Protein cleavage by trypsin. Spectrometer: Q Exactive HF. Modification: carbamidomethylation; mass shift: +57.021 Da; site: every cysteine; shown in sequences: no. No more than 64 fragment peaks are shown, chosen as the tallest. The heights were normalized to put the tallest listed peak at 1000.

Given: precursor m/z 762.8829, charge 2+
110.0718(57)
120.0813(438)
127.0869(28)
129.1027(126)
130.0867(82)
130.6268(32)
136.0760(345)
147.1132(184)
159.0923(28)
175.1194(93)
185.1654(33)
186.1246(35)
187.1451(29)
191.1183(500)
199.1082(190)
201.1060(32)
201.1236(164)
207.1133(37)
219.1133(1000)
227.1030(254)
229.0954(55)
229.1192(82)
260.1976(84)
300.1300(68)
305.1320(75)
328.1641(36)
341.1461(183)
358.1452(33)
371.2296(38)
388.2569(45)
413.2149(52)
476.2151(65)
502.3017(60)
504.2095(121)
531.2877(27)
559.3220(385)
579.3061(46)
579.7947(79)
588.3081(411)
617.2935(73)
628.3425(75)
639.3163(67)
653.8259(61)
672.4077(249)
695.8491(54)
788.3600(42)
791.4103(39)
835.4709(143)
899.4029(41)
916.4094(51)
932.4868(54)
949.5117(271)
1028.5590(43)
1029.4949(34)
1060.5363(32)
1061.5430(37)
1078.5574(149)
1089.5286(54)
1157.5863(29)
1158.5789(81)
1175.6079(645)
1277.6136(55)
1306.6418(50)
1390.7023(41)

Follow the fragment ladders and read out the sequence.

The precursor ion (m/z 762.8829, charge 2+) has a neutral mass of 1523.751 Da.

y ladder, starting at 19.018 for water plus a proton, read from the C-terminus:
y1 147.1132: +128.0954 = K
y2 260.1976: +113.0844 = L/I
y3 388.2569: +128.0593 = Q
y4 502.3017: +114.0448 = N
y5 559.3220: +57.0203 = G
y6 672.4077: +113.0857 = L/I
y7 835.4709: +163.0632 = Y
y8 949.5117: +114.0408 = N
y9 1078.5574: +129.0457 = E
y10 1175.6079: +97.0505 = P
y11 1306.6418: +131.0339 = M
Subtracting the last y ion from MH+: 218.12 = a gap consistent with A + F

Result: <218.12>MPENYLGNQLK, incomplete where a mass is shown. L stands for leucine or isoleucine, which have the same mass.

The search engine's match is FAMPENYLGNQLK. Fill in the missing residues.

The gap of 218.12 is FA, calculated 218.106.
The peptide's calculated mass is 1523.744 Da.

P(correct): 99%
Fragment matches: {"b2": 219.1133, "y10": 1175.6079, "a2": 191.1183, "imm F": 120.0813, "y10(2+)": 588.3081, "y5": 559.3220, "imm Y": 136.0760, "y8": 949.5117, "int. PE": 227.1030, "y6": 672.4077, "int. PE-CO": 199.1082, "y1": 147.1132, "int. PEN": 341.1461, "y9": 1078.5574, "y7": 835.4709, "y1-H2O": 129.1027, "int. PENY": 504.2095, "y2": 260.1976, "y1-NH3": 130.0867, "y10-NH3": 1158.5789, "y10-NH3(2+)": 579.7947, "int. PENYL": 617.2935, "int. GNQ": 300.1300, "y11(2+)": 653.8259, "y4": 502.3017, "y8-NH3": 932.4868, "int. LGNQ": 413.2149, "y11": 1306.6418, "y10-H2O(2+)": 579.3061, "y3": 388.2569, "y3-NH3": 371.2296, "y9-H2O 13C": 1061.5430, "int. MPE": 358.1452, "y9-H2O": 1060.5363}